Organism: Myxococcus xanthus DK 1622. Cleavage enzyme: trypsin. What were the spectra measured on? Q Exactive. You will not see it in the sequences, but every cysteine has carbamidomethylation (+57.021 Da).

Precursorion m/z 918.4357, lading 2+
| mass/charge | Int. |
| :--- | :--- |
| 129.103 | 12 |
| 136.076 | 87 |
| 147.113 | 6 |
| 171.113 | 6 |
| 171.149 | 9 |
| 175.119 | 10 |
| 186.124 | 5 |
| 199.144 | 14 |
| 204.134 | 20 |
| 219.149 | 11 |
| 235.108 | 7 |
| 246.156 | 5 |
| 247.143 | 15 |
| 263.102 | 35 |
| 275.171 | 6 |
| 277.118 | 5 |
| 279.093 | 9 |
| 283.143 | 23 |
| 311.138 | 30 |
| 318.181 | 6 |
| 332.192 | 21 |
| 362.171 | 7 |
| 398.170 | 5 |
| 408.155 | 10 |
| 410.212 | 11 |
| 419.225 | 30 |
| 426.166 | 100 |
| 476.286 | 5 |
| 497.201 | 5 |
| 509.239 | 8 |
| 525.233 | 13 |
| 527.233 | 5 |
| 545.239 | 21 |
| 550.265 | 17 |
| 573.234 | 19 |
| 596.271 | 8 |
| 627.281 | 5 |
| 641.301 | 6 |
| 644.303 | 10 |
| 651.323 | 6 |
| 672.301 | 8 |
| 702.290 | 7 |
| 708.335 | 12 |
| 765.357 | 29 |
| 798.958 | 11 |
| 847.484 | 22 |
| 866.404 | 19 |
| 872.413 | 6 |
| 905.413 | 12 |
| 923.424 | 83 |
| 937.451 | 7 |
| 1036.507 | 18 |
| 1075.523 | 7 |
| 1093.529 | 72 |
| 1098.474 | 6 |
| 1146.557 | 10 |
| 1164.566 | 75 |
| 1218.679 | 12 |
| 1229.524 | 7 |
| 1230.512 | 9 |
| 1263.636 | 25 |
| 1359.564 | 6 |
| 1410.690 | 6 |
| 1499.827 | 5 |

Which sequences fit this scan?
FDYFVAGLGTGGTMSGAGK (firm, 99%)

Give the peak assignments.
129.103 y1-H2O; 136.076 immonium Y; 147.113 y1; 171.113 internal VA; 186.124 y2-H2O; 204.134 y2; 219.149 internal FV-CO; 235.108 a2; 247.143 internal FV; 263.102 b2; 275.171 y3; 283.143 internal YF-CO; 311.138 internal YF; 318.181 internal FVA; 332.192 y4; 398.170 a3; 408.155 b3-H2O; 419.225 y5; 426.166 b3; 525.233 internal DYFV; 545.239 a4; 550.265 y6; 573.234 b4; 644.303 a5; 672.301 b5; 708.335 y8; 765.357 y9; 866.404 y10; 905.413 y11-H2O; 923.424 y11; 1036.507 y12; 1075.523 y13-H2O; 1093.529 y13; 1146.557 y14-H2O; 1164.566 y14; 1263.636 y15

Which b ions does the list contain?
b2, b3, b4 and b5.

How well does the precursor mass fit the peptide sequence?
Calc. m/z 918.4353, error +0.5 ppm.